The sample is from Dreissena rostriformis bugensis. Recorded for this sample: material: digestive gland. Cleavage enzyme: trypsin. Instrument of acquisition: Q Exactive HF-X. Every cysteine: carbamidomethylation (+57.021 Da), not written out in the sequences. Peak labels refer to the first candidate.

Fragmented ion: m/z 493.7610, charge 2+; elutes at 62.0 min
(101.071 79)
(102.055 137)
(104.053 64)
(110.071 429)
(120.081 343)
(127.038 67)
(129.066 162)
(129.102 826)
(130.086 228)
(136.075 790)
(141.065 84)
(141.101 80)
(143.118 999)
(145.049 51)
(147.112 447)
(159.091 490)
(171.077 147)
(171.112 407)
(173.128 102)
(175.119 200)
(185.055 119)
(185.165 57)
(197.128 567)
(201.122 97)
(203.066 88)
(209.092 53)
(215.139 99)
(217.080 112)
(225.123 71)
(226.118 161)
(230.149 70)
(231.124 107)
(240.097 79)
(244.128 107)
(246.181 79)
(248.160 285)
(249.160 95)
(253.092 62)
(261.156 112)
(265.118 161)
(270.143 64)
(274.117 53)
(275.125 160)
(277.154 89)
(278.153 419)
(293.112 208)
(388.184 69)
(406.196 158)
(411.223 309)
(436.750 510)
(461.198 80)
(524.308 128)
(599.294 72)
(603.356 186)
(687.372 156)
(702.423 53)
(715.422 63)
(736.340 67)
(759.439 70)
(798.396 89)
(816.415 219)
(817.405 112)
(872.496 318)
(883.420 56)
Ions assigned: 143.118 = a_2+ | 129.102 = y_1-H2O+ | 136.075 = imm(Y) | 147.112 = y_1+ | 171.112 = b_2+ | 411.223 = y_3+ | 248.160 = y_2+ | 130.086 = y_1-NH3+ | 816.415 = y_6+ | 406.196 = internal EYL | 687.372 = y_5+ | 102.055 = imm(E) | 524.308 = y_4+ | 798.396 = y_6-H2O+ | 230.149 = y_2-H2O+ | 388.184 = internal EYL-H2O
Sequence: AVEYLYTK
ID confidence: 99%
Formula: C47H71N9O14
Calculated mass: 985.5120 Da
Cleavages seen: 6 of 7
Precursor neutral mass: 985.507 Da
Stretches of unproven order: A1-V2